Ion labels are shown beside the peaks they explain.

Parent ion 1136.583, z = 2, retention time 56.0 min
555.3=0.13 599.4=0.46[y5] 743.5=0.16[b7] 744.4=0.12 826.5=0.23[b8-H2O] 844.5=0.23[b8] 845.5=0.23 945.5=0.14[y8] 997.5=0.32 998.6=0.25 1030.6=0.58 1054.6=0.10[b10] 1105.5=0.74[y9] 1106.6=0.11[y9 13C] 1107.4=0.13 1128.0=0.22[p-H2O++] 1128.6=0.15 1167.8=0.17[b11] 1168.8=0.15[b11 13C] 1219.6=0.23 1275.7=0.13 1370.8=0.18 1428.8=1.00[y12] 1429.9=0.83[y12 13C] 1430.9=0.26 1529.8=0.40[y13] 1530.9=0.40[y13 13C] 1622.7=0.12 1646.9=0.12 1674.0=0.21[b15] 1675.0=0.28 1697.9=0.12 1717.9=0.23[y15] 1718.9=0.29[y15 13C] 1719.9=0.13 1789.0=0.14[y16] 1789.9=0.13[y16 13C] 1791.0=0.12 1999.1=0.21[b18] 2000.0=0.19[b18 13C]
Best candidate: KIIEAGMTPIIC(+57.02)C(+57.02)GEPLDVR
P(correct): 99%
Molecular formula: C97H166N26O30S3 | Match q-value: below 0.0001 | From protein: Triosephosphate isomerase (tpiA, U1GGV1) | Organism: Cutibacterium granulosum | Order not shown by the fragments: K1-E4, G6-M7, P9-I10, C13-E15, P16-D18, V19-R20

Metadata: The sample material stems from Cutibacterium granulosum DSM 20700. Enzyme used for proteolysis: trypsin. Which instrument and fragmentation? Orbitrap Fusion Lumos and CID. Fragments were measured at unit resolution, so match them within 0.5 m/z.